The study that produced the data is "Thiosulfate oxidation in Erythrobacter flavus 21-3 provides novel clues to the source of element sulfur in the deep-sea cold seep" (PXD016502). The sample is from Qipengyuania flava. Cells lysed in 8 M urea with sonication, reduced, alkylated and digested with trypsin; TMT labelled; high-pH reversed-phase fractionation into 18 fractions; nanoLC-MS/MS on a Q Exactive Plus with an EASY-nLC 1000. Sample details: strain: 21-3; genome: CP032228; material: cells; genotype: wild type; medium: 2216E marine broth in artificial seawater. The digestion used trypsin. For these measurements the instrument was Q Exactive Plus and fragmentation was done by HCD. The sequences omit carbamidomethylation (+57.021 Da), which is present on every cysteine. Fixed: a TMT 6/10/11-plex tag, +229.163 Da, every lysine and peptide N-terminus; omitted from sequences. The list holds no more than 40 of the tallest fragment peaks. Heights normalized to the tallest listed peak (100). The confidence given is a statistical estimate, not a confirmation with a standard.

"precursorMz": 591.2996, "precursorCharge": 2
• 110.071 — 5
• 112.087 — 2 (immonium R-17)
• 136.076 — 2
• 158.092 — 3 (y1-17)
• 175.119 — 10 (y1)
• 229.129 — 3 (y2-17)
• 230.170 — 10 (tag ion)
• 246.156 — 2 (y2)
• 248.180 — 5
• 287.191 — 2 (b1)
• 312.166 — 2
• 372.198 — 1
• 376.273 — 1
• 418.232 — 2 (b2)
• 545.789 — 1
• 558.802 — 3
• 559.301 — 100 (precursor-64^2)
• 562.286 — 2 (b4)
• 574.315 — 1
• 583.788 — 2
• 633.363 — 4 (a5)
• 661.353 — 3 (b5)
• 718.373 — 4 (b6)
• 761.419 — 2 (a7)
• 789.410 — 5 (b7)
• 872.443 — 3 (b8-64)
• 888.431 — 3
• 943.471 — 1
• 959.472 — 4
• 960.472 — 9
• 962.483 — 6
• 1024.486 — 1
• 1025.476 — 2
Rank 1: GMGSVGAM[Oxidation]AR (confident, 99%)
Formula: C44[13C]4H85N14[15N]O15S2
Monoisotopic mass: 1180.5896 Da
Explained intensity: 76%
Source protein: Inosine-5'-monophosphate dehydrogenase (guaB, A0A222EUA6)
Organism: Qipengyuania flava
Order not shown by the fragments: G3-S4